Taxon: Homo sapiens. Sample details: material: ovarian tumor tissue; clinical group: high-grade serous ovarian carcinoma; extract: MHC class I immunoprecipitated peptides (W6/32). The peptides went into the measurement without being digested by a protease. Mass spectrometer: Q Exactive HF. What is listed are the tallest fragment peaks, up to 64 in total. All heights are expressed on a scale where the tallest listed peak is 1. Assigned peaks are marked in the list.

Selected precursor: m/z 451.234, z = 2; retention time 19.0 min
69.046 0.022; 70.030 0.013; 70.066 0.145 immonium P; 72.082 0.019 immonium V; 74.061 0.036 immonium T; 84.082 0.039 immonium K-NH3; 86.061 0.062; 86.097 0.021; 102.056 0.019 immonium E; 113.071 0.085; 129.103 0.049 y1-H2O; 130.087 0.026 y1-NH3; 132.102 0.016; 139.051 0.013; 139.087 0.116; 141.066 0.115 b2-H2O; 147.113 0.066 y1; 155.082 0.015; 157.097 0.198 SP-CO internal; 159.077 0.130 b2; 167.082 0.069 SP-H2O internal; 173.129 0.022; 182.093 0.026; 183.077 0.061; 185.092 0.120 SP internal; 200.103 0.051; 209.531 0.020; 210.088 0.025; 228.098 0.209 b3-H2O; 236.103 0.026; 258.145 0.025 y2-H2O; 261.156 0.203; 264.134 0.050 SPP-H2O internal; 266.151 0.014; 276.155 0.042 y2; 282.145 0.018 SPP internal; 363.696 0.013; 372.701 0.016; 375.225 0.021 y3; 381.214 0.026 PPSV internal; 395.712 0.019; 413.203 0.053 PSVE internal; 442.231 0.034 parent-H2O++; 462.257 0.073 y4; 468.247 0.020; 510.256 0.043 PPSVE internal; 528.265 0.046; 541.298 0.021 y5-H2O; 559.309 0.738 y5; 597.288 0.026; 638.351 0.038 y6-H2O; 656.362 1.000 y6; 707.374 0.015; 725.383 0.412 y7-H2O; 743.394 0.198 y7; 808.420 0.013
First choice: GTSPPSVEK [high]
Modifications: none | Theoretical neutral mass: 900.4553 Da | Intensity explained: 80% | Protein match: Mucin-16 (MUC16, Q8WXI7) | Protein positions: 6499-6507 | Organism: Homo sapiens | Neutral mass: 900.453 Da